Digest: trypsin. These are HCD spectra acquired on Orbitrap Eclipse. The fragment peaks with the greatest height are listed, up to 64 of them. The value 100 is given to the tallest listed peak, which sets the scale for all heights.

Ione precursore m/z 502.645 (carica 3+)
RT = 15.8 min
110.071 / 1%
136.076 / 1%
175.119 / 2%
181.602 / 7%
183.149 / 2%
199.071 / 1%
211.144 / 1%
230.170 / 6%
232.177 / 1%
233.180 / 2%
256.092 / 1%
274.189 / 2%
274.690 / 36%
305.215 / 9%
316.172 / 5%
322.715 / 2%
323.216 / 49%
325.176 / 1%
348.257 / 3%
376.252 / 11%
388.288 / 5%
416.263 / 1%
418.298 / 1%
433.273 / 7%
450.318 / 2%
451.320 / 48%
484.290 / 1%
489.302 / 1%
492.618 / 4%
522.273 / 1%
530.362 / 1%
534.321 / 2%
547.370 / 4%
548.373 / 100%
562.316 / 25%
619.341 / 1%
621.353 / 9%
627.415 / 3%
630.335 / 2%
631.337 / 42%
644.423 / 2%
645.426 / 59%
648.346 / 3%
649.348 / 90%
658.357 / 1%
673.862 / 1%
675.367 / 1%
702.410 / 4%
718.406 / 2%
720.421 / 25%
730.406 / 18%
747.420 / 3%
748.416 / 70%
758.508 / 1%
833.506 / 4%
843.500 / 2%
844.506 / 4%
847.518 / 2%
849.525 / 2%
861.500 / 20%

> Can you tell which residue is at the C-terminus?
K, that is, lysine.

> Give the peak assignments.
183.15 (internal-LP-CO), 211.14 (internal-LP), 274.69 (y2^2), 305.22 (whole tag), 323.22 (y3^2), 348.26 (a1), 376.25 (b1), 433.27 (b2), 451.32 (y1), 530.36 (y2-H2O), 534.32 (a3), 548.37 (y2), 562.32 (b3), 621.35 (a4), 627.42 (y3-H2O), 631.34 (b4-H2O), 645.43 (y3), 649.35 (b4), 720.42 (a5), 730.41 (b5-H2O), 748.42 (b5), 758.51 (y4), 833.51 (a6), 861.50 (b6)

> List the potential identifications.
1. (tmtpro)-AGESVLPPK(tmtpro) | 0.99